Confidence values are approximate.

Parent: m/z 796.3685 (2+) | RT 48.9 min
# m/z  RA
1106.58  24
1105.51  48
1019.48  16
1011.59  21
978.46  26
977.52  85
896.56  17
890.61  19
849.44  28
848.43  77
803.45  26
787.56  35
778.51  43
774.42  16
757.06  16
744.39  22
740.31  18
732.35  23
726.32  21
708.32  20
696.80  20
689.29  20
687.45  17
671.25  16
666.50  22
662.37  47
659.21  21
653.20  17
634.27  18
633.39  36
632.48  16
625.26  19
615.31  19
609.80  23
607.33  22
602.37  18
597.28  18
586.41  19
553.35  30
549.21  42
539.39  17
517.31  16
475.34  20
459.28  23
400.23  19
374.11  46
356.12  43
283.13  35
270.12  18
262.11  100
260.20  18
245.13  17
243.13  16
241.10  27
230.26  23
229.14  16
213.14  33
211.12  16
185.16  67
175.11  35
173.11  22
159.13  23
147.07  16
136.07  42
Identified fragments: 175.11 is y1 +R | 262.11 is y2 +S | 549.21 is y5 +GDD | 662.37 is y6 +L | 848.43 is y7 +W | 977.52 is y8 +E | 1105.51 is y9 +K | 553.35 is y9++ | 609.80 is y10++ +L | 374.11 is b3 +EED | 615.31 is b5 +LK | 744.39 is b6 +E | 245.13 is y2-NH3 | 241.10 is b2-H2O | 356.12 is b3-H2O | 597.28 is b5-H2O | 726.32 is b6-H2O | 459.28 is a4 | 787.56 is precursor-H2O++ | 159.13 is W immonium | 849.44 is y7 isotope | 978.46 is y8 isotope | 1106.58 is y9 isotope
Best match: EEDLKEWLGDDSR
ID confidence: 99%
Modified residues: none
Calculated monoisotopic mass: 1590.7162 Da
Share of listed intensity explained: 49%
Backbone bonds with an ion: 8 of 12
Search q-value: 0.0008
Species: Trypanosoma brucei
Neutral mass: 1590.722 Da

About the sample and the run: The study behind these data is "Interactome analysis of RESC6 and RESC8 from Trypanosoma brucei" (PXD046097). The analysed material came from Trypanosoma brucei. Sample details: strain: procyclic form 29-13; material: mitochondrial extract; extract: streptavidin pulldown of biotinylated proteins; genotype: RESC8-TurboID, RESC14 RNAi. Peptides were generated by digestion with trypsin. Mass spectrometer Orbitrap Fusion Lumos, fragmentation HCD. Fragments were measured at unit resolution, so match them within 0.5 m/z.